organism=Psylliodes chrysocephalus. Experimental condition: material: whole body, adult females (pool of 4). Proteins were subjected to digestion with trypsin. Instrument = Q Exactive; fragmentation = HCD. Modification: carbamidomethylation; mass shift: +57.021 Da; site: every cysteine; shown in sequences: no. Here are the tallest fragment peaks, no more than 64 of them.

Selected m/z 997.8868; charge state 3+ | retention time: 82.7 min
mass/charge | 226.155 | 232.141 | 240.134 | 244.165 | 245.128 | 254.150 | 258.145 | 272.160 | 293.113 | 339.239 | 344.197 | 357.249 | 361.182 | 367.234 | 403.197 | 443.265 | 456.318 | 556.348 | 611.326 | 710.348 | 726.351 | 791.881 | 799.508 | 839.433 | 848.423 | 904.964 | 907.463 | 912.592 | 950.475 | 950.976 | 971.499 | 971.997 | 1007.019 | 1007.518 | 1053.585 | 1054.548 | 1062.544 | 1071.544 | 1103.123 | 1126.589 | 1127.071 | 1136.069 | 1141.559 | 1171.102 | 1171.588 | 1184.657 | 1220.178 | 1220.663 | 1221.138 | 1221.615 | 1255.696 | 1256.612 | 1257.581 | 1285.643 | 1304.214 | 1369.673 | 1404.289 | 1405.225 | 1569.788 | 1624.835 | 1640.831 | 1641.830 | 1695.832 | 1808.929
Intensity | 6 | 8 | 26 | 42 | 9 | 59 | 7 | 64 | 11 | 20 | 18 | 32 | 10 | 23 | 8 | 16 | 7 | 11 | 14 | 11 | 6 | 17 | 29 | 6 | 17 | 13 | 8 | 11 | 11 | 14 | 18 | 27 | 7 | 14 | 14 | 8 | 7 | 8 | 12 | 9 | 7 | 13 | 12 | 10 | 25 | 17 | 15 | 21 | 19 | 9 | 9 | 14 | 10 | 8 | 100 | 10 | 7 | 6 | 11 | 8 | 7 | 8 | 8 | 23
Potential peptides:
#1 LASLPAAYVSERPFATEYILPFVVLPK (near certain, 99%)
Modifications: none | Molecular formula: C145H223N31O37 | Theoretical neutral mass: 2990.6521 Da | Precursor mass error: -4.5 ppm | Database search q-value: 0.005 | Measured neutral mass: 2990.639 Da | Order not shown by the fragments: L1-S3, S10-I19, P21-V23, P26-K27
Interpreted peaks: y23(2+) 1304.21 | b3 272.16 | b3-H2O 254.15 | y2 244.17 | y3 357.25 | y7 799.51 | int. PAA 240.13 | b4-H2O 367.23 | y3-H2O 339.24 | int. PFV 344.20 | y20(2+) 1184.66 | int. PFVV 443.27 | y21(2+) 1220.18 | y18(2+) 1053.59 | y19(2+) 1103.12 | int. PFVVL 556.35 | y8 912.59 | int. EY 293.11 | int. PF 245.13 | y22(2+) 1255.70 | int. PAAY 403.20 | y4 456.32 | y2-H2O 226.16